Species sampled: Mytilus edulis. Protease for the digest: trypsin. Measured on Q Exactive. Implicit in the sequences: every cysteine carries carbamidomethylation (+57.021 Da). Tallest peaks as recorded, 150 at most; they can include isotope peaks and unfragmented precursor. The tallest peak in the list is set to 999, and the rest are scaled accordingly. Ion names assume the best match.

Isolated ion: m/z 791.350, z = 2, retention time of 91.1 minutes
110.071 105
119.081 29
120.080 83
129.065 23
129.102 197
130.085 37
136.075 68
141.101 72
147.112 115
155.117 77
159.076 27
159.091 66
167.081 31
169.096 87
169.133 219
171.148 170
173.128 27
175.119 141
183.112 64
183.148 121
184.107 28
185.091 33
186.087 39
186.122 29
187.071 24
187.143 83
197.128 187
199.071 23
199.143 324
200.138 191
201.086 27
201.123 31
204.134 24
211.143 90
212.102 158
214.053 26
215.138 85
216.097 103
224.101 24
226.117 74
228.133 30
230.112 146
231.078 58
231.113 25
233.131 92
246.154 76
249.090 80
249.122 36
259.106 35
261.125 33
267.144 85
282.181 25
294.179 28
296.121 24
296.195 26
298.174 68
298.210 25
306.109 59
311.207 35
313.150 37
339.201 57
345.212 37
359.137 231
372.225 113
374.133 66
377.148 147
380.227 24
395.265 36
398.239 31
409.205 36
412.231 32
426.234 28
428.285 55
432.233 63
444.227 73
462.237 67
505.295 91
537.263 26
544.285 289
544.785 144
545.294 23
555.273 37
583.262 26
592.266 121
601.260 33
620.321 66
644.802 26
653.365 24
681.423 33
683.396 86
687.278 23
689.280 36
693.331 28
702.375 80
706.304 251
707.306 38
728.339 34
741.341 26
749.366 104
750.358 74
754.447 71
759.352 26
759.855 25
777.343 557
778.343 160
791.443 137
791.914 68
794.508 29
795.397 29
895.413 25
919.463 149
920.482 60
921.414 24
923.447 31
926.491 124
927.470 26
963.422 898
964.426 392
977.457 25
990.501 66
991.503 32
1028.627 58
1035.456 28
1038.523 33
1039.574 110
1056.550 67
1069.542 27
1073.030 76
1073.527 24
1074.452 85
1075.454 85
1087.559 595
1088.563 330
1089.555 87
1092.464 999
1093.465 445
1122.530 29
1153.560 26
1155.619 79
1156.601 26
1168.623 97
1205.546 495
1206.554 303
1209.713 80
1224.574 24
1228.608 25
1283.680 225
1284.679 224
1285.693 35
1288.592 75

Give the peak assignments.
y1 = 175.12 | y2 = 246.15 | y3 = 432.23 | y4 = 592.27 | y5 = 706.30 | y6 = 777.34 | y7 = 963.42 | y8 = 1092.46 | y9 = 1205.55 | b2 = 129.07 | b3 = 230.11 | b4 = 377.15 | y5-17 = 689.28 | y8-18 = 1074.45 | y10-64 = 1288.59 | b3-18 = 212.10 | b4-64 = 313.15 | b4-18 = 359.14 | b5-64 = 426.23 | b6-64 = 555.27 | b6-18 = 601.26 | precursor-64(2+) = 759.35 | int(GTM[Oxidation]) = 306.11 | imm W = 159.09 | b3 13C = 231.11 | y5 13C = 707.31 | precursor-64(2+) 13C = 759.86 | y6 13C = 778.34 | y7 13C = 964.43 | y8-18 13C = 1075.45 | y8 13C = 1093.47 | y9 13C = 1206.55

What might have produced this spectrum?
AGTM[Oxidation]IEWANCWAR
Assignment confidence: very high
Likely also present: TQYYEVHNIVVPHIGPVPIAK [z=3] - y1 = 147.11 | y4 = 428.29 | y7 = 681.42 | y8 = 794.51 | y10 = 1028.63